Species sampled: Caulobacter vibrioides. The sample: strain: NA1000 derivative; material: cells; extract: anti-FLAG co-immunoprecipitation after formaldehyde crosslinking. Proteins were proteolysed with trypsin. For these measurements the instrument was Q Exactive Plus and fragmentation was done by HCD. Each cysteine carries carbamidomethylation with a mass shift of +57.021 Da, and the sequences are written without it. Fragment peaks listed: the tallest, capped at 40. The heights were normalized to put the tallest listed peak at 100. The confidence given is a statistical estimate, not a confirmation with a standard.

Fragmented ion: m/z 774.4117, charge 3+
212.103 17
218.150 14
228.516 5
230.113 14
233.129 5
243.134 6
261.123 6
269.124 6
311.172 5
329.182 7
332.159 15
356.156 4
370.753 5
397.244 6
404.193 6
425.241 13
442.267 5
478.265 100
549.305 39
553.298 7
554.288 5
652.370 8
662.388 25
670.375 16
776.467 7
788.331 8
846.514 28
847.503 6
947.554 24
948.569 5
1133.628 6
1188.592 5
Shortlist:
* QTVIEVSPGGGYWTAILAPYAK 99%
PTMs: none
Molecular formula: C109H165N25O31
Monoisotopic mass: 2320.2103 Da
Precursor error: +1.3 ppm
Protein match: Methyltransferase (CCNA_02340, A0A0H3CA74)
Position in protein: 64-85
Measured neutral mass: 2320.213 Da
Assigned peaks:
212.103 17 b2-H2O+
218.150 14 y2+
228.516 5 unknown
230.113 14 b2+
233.129 5 internal PY-CO
243.134 6 internal IE
261.123 6 internal PY
269.124 6 internal PGGG
311.172 5 b3-H2O+
329.182 7 b3+
332.159 15 internal APY
356.156 4 unknown
370.753 5 unknown
397.244 6 unknown
404.193 6 unknown
425.241 13 b4-NH3+
442.267 5 b4+
478.265 100 y4+
549.305 39 y5+
553.298 7 b5-H2O+
554.288 5 b5-NH3+
652.370 8 b6-H2O+
662.388 25 y6+
670.375 16 b6+
776.467 7 unknown
788.331 8 unknown
846.514 28 y8+
847.503 6 unknown
947.554 24 y9+
948.569 5 unknown
1133.628 6 y10+
1188.592 5 b12+